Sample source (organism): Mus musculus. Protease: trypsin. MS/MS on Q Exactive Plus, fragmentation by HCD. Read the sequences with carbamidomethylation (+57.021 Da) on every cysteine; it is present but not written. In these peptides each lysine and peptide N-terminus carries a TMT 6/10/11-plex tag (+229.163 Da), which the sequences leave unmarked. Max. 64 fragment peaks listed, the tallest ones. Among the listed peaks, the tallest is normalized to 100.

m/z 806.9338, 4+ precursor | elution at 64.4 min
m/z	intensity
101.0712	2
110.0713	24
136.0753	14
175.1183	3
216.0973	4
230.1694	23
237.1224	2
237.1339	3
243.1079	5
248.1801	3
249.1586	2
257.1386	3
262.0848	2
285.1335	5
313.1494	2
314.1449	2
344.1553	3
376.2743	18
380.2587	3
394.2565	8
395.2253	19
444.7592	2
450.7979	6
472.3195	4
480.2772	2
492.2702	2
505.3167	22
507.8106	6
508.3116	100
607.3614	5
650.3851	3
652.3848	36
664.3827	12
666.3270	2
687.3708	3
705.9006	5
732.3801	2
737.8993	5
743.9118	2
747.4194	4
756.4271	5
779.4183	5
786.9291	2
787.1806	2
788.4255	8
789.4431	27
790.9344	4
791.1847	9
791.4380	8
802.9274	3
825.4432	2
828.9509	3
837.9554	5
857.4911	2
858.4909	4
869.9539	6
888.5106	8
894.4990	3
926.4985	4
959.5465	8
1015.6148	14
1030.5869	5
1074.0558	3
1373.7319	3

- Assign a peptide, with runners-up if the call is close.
  AKELDPTNM[Oxidation]TYITNQAAVHFEK - secure, 99%

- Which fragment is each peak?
  101.0712,immonium Q
110.0713,immonium H
136.0753,immonium Y
216.0973,int(TN)
230.1694,intact tag
237.1339,int(VH)
243.1079,int(NQ)
257.1386,int(HF-CO)
262.0848,int(NM[Oxidation])
285.1335,int(HF)
313.1494,int(PTN)
314.1449,int(NQA)
344.1553,int(TNQ)
376.2743,y1
394.2565,b3²⁺
395.2253,y4²⁺
444.7592,y5²⁺
450.7979,b4²⁺
480.2772,y6²⁺
505.3167,y2
508.3116,b5²⁺
607.3614,b7²⁺
652.3848,y3
664.3827,b8²⁺
687.3708,y10²⁺
737.8993,b9²⁺
743.9118,y11²⁺
779.4183,b10-H2O²⁺
788.4255,b10²⁺
789.4431,y4
790.9344,prec-CH4SO⁴⁺
791.1847,prec-CH4SO⁴⁺ iso1
791.4380,prec-CH4SO⁴⁺ iso2
825.4432,y12²⁺
869.9539,b11²⁺
888.5106,y5
926.4985,b12²⁺
959.5465,y6
1015.6148,b5
1030.5869,y7
1373.7319,y10

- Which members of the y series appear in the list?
  y1, y2, y3, y4, y5, y6, y7, y10, y11 and y12.